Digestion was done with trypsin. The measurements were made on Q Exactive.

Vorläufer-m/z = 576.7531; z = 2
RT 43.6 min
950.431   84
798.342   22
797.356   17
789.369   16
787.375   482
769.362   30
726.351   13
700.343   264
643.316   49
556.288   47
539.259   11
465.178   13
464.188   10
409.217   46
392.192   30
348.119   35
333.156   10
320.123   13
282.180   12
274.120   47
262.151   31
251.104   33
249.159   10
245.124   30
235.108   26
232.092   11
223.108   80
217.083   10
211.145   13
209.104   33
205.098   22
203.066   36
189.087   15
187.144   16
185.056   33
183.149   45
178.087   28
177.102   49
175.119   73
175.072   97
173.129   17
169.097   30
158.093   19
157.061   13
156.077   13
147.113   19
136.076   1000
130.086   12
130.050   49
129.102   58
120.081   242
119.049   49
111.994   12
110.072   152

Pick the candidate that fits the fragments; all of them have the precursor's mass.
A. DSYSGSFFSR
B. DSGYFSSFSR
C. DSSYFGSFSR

The answer is A.

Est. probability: 99%
Peak labels: 136.076: imm Y; 787.375: y(7); 700.343: y(6); 120.081: imm F; 175.072: a(2); 950.431: y(8); 223.108: SY-CO internal; 175.119: y(1); 643.316: y(5); 556.288: y(4); 409.217: y(3); 203.066: b(2); 348.119: b(3)-H2O; 251.104: SY internal; 185.056: b(2)-H2O; 262.151: y(2); 769.362: y(7)-H2O; 245.124: y(2)-NH3; 392.192: y(3)-NH3; 235.108: SF internal; 158.093: y(1)-NH3; 539.259: y(4)-NH3; 232.092: SGS internal